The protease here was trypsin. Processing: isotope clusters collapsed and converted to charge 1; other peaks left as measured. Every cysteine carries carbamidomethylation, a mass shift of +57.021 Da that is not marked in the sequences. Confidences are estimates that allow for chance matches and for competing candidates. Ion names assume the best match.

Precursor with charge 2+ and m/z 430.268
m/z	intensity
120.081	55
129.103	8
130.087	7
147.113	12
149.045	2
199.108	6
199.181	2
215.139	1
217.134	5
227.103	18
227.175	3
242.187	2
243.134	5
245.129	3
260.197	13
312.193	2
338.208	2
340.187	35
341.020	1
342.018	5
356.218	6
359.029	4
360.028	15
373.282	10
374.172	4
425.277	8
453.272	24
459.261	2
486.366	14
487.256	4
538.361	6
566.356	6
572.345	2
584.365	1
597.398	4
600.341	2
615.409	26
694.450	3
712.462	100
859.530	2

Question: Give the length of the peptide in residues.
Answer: It contains 7 residues.

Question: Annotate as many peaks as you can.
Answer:
147.113 → y1
260.197 → y2
373.282 → y3
486.366 → y4
615.409 → y5
712.462 → y6
245.129 → b2
374.172 → b3
487.256 → b4
600.341 → b5
129.103 → y1-H2O
130.087 → y1-NH3
242.187 → y2-H2O
597.398 → y5-H2O
694.450 → y6-H2O
217.134 → a2
459.261 → a4
572.345 → a5
859.530 → p
199.108 → PE-CO internal
199.181 → II-CO internal
215.139 → EI-CO internal
227.103 → PE internal
227.175 → II internal
243.134 → EI internal
338.208 → EII-H2O internal
340.187 → PEI internal
356.218 → EII internal
453.272 → PEII internal
566.356 → PEIIL internal
120.081 → F immonium

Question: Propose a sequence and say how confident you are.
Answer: FPEIILK - 95%

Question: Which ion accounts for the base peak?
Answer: Assignment for m/z 712.462: y6, i.e. the last 6 residues (PEIILK), charge 1+.

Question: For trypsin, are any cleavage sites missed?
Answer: Zero.

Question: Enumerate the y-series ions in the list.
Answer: y1, y2, y3, y4, y5 and y6.